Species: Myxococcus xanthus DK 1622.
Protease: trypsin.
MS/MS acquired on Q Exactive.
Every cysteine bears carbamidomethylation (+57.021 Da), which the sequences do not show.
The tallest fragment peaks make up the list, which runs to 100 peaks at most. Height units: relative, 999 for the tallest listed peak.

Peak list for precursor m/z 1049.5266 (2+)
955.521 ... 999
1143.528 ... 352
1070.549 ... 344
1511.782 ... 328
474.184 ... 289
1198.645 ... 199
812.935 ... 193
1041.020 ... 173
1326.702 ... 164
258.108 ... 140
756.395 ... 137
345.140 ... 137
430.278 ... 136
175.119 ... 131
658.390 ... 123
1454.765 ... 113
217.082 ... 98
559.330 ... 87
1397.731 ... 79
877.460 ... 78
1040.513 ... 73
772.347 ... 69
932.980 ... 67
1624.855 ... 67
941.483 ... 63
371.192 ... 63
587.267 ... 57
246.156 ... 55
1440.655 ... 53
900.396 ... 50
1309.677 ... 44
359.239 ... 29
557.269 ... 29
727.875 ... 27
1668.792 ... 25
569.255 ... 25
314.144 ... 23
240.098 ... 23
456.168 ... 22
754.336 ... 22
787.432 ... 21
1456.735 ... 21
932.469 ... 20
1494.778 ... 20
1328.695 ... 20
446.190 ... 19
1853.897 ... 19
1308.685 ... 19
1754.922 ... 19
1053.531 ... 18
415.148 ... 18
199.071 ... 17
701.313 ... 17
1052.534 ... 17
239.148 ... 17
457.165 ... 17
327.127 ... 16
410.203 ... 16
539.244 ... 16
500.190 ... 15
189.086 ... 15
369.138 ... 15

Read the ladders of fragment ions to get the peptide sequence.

The precursor has m/z 1049.5266 and charge 2+, which gives a neutral mass of 2097.039 Da.

Beginning at water plus a proton (19.018), read the y ions from the C-terminus:
y1 175.119: +156.101 = R
y2 246.156: +71.037 = A
y3 359.239: +113.083 = L/I
y4 430.278: +71.039 = A
y6 658.390: +228.112 = a gap, perhaps D + L/I, or E + V, or M + P
y7 787.432: +129.042 = E
y9 955.521: +168.089 = a gap, perhaps A + P
y10 1070.549: +115.028 = D
y11 1198.645: +128.096 = K
y12 1326.702: +128.057 = Q
y13 1397.731: +71.029 = A
y14 1454.765: +57.034 = G
y15 1511.782: +57.017 = G
y16 1624.855: +113.073 = L/I
Step from the last y ion to MH+: 473.19 = a gap, left open

b-ion ladder, read starting at the N-terminus, from a single proton (1.007):
b2 217.082: +216.075 = a gap, perhaps D + T, or E + S
b3 345.140: +128.058 = Q
b4 474.184: +129.044 = E
b5 587.267: +113.083 = L/I
b(n) 701.313: +114.046 = maybe N, or G + G
b(n) 772.347: +71.034 = A
b(n) 1143.528: +371.181 = a gap, left open
b(n) 1440.655: +297.127 = a gap, left open

What the steps support is <gap 216.075>QELGGAQKD<gap 168.089>E<gap 228.112>ALAR; they leave the rest open. Any L could be I.

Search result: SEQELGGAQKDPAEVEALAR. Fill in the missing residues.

- SE: calculated 216.075, observed 216.075
- PA: calculated 168.090, observed 168.089
- VE: calculated 228.111, observed 228.112
Whole peptide: calculated 2097.034 Da, measured 2097.039.

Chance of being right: 99%
Assignments: 175.12 [y1] | 189.09 [a2] | 199.07 [b2-18] | 217.08 [b2] | 240.10 [int. EQ-18] | 246.16 [y2] | 258.11 [int. EQ] | 314.14 [int. GGAQ] | 327.13 [b3-18] | 345.14 [b3] | 359.24 [y3] | 371.19 [int. QEL] | 430.28 [y4] | 446.19 [a4] | 456.17 [b4-18] | 474.18 [b4] | 569.26 [b5-18] | 587.27 [b5] | 658.39 [y6] | 701.31 [b7] | 754.34 [b8-18] | 756.40 [y15^2] | 772.35 [b8] | 787.43 [y7] | 812.94 [y16^2] | 877.46 [y17^2] | 932.98 [y18-17^2] | 941.48 [y18^2] | 955.52 [y9] | 1040.51 [precursor-18^2] | 1041.02 [precursor-17^2] | 1052.53 [y10-18] | 1053.53 [y10-17] | 1070.55 [y10] | 1143.53 [b11] | 1198.65 [y11] | 1308.69 [y12-18] | 1309.68 [y12-17] | 1326.70 [y12] | 1397.73 [y13] | 1440.66 [b14] | 1454.77 [y14] | 1511.78 [y15] | 1624.86 [y16]